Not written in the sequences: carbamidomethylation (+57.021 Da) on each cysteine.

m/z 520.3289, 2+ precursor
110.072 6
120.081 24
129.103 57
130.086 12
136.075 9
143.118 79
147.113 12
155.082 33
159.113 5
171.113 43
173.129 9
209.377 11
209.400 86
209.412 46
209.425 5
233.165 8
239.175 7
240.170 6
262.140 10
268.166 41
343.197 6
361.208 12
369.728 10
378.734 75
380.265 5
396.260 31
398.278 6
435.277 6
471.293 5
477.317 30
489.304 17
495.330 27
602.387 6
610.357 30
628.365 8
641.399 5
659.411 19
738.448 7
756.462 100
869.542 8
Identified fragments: 147.11 is y1 +K, 262.14 is y2 +D, 361.21 is y3 +V, 489.30 is y4 +K, 602.39 is y5 +I, 659.41 is y6 +G, 756.46 is y7 +P, 378.73 is y7++, 869.54 is y8 +I, 435.28 is y8++, 171.11 is b2 +GI, 129.10 is y1-H2O, 130.09 is y1-NH3, 343.20 is y3-H2O, 471.29 is y4-H2O, 641.40 is y6-H2O, 738.45 is y7-H2O, 369.73 is y7-H2O++, 143.12 is a2, 155.08 is internal-PG, 268.17 is internal-IPG, 396.26 is internal-PGIK, 398.28 is internal-GIKV, 495.33 is internal-PGIKV, 610.36 is internal-PGIKVD
Peptide: GIIPGIKVDK [99%]
PTMs: none | Chemical formula: C48H86N12O13 | Precursor error: -0.5 ppm | Intensity explained: 71% | Neutral mass: 1038.643 Da | Order not shown by the fragments: G1-I2

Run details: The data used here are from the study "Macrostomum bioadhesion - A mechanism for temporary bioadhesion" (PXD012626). Origin (species): Macrostomum lignano. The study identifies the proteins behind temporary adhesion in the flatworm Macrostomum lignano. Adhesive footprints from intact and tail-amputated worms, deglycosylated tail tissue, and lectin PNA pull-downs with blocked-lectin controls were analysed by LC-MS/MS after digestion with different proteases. Recorded for this sample: strain: DV1. Protein cleavage by trypsin. Peptides were fragmented with HCD and the spectra were recorded on Q Exactive.